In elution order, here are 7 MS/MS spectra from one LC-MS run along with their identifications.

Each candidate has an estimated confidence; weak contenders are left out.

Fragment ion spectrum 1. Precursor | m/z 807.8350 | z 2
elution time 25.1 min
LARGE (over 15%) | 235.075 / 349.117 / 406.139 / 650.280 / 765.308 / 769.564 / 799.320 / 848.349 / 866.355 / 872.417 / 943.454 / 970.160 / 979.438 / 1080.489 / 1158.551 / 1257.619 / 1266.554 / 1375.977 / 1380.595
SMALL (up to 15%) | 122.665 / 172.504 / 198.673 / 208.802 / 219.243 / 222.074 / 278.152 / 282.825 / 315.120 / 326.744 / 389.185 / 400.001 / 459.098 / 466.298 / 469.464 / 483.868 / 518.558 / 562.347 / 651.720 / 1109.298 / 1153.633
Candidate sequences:
* M[Oxidation]SNGETLTDDEQMK (prob. 0.99)
What each peak is: 1080.489 y9, 866.355 y7, 765.308 y6, 979.438 y8, 1266.554 y11, 406.139 b4, 650.280 y5, 349.117 b3, 235.075 b2, 1380.595 y12, 848.349 y7-H2O, 799.320 precursor-NH3++, 389.185 y3-NH3, 278.152 y2

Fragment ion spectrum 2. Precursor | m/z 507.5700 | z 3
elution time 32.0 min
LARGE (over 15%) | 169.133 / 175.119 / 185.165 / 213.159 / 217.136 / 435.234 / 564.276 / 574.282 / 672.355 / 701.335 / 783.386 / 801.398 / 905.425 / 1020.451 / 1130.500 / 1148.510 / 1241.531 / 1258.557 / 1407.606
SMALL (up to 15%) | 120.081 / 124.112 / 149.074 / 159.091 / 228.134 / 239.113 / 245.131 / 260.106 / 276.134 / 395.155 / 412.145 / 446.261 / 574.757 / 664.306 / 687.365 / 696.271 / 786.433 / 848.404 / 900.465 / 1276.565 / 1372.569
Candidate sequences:
* LMQQDGFHEPYR (prob. 0.99)
What each peak is: 435.234 y3, 1258.557 y10-H2O, 701.335 y5, 217.136 a2, 905.425 y7, 1020.451 y8, 564.276 y4, 1407.606 y11, 1130.500 y9-H2O, 1148.510 y9, 175.119 y1, 260.106 int. MQ, 848.404 y6, 574.757 y9++, 120.081 Imm-F, 245.131 b2, 1276.565 y10

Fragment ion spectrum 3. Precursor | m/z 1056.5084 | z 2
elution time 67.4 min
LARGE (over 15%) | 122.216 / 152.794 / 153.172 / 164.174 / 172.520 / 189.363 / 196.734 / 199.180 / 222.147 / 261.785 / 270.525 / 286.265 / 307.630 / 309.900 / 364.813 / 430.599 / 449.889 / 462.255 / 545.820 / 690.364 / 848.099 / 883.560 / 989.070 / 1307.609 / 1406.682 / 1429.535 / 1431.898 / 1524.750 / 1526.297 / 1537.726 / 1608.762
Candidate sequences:
* AALTM[Oxidation]AMVNSGDMIDLSDIK (prob. 0.90)
What each peak is: 1307.609 y12, 1406.682 y13, 1608.762 y15, 1537.726 y14, 690.364 y6, 462.255 y4

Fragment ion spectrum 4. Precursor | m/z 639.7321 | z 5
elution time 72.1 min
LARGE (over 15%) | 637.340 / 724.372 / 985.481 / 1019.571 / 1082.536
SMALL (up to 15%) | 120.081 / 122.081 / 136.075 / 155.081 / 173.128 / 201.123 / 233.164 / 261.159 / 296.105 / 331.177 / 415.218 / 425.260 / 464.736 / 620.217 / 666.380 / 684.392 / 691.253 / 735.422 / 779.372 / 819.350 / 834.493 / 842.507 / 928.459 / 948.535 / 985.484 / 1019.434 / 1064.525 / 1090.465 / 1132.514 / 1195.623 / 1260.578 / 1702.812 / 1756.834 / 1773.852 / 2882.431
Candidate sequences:
* VTVDVGIAEAKPEDYDALLIPGGFSPDHLR (prob. 0.90)
What each peak is: 1082.536 y10, 637.340 y5, 724.372 y6, 425.260 y3, 1195.623 y11, 985.484 y9, 928.459 y8, 120.081 Imm-F, 415.218 b4, 1064.525 y10-H2O, 620.217 int. PEDYD, 1773.852 b17, 1702.812 b16, 201.123 b2, 173.128 a2, 136.075 Imm-Y, 1756.834 b17-NH3, 155.081 int. PG, 464.736 y8++, 684.392 b7, 691.253 int. PEDYDA, 666.380 b7-H2O

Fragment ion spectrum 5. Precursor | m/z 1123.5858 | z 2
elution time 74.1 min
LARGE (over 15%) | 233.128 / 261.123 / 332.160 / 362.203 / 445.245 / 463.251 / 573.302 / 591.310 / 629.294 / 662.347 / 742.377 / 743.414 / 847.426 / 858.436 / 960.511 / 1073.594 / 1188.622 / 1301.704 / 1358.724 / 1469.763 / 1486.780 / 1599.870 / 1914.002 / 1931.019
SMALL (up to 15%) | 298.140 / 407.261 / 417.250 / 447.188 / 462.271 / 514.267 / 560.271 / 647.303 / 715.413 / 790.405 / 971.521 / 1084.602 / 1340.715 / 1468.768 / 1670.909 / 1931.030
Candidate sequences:
* DSIPYALQGIDILGQAQTGTGK (prob. 0.99)
What each peak is: 847.426 y9, 1358.724 y14, 332.160 int. PYA, 1188.622 y12, 960.511 y10, 1931.019 y19, 573.302 y6-H2O, 463.251 y5, 662.347 y7, 445.245 y5-H2O, 261.123 int. PY, 233.128 int. PY-CO, 1469.763 y15-NH3, 1073.594 y11, 362.203 y4, 1486.780 y15, 629.294 b6-H2O, 1599.870 y16, 1914.002 y19-NH3, 591.310 y6, 1301.704 y13, 742.377 b7-H2O, 298.140 b3-H2O, 1670.909 y17, 790.405 y8, 647.303 b6, 1340.715 y14-H2O, 1468.768 y15-H2O

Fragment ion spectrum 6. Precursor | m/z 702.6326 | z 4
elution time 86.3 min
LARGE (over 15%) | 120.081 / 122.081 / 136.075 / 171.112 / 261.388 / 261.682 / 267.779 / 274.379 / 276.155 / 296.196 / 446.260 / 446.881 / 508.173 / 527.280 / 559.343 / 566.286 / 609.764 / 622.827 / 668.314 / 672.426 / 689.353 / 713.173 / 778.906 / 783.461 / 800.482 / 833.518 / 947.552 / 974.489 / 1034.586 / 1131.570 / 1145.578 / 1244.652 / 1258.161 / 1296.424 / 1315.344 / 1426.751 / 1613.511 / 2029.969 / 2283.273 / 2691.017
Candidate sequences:
* VAQEVKPTDYLVTELSSFQLLGIEK (prob. 0.90)
What each peak is: 446.260 y4, 672.426 y6, 1426.751 b13-H2O, 1131.570 b10, 1244.652 b11, 800.482 y7, 559.343 y5, 947.552 y8, 1034.586 y9, 566.286 b10++, 276.155 y2, 622.827 b11++, 783.461 y7-NH3, 1258.161 b23-NH3++, 136.075 Imm-Y, 527.280 b5, 120.081 Imm-F, 171.112 b2

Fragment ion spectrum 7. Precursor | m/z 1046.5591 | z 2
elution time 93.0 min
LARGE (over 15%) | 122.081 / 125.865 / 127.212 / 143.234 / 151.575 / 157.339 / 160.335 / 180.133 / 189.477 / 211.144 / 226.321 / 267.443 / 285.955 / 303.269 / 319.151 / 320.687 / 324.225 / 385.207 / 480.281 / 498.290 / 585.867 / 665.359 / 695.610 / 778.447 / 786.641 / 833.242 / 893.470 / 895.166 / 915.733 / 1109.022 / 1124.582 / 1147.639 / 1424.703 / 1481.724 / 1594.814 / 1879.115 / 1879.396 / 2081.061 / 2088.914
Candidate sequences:
* SSPLLIGDSVMVDIGNVFTK (prob. 0.90)
What each peak is: 893.470 y8, 498.290 b5, 1481.724 y14, 1424.703 y13, 385.207 b4, 1594.814 y15, 778.447 y7, 480.281 b5-H2O, 665.359 y6, 324.225 int. PLL

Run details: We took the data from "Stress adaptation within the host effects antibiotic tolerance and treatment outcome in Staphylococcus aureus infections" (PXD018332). Biological source: Staphylococcus aureus. Conditions of this sample: extract: insoluble protein fraction, trypsin digest. Digestion of the proteins employed trypsin. The measurements were made on Q Exactive.